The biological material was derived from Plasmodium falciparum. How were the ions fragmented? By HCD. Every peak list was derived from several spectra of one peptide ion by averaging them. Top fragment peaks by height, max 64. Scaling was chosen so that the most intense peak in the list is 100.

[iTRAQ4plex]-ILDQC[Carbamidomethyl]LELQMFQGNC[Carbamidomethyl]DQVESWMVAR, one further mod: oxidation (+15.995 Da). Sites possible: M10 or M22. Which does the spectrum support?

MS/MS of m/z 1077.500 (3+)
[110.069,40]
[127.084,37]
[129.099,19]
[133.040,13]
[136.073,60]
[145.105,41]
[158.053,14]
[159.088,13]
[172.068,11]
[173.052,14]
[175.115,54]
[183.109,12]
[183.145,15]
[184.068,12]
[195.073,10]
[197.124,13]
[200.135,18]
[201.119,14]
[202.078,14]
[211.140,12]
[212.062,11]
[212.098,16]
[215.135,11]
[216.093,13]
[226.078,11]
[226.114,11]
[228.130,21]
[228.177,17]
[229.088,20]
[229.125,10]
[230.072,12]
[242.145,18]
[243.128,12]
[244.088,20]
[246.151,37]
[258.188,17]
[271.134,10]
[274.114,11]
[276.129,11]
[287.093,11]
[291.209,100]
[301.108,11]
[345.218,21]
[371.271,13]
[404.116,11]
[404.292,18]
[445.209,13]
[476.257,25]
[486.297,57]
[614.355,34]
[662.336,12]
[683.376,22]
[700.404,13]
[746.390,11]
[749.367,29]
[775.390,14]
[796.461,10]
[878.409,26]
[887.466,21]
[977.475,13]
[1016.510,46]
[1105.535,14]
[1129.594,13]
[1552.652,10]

What is seen for y4 at 476.257, y6 at 749.367 and y7 at 878.409 fits M10 and does not fit M22. The modification lies on M10, hence [iTRAQ4plex]-ILDQC[Carbamidomethyl]LELQM[Oxidation]FQGNC[Carbamidomethyl]DQVESWMVAR.

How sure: 99%
Peak labels: 133.040 imm. C(cam), 145.105 whole tag, 159.088 imm. W, 175.115 y1, 229.125 y2-NH3, 246.151 y2, 258.188 b1, 345.218 y3, 371.271 b2, 404.116 int. DQC[Carbamidomethyl], 476.257 y4, 486.297 b3, 614.355 b4, 662.336 y5, 749.367 y6, 878.409 y7, 887.466 b6, 977.475 y8, 1016.510 b7, 1105.535 y9, 1129.594 b8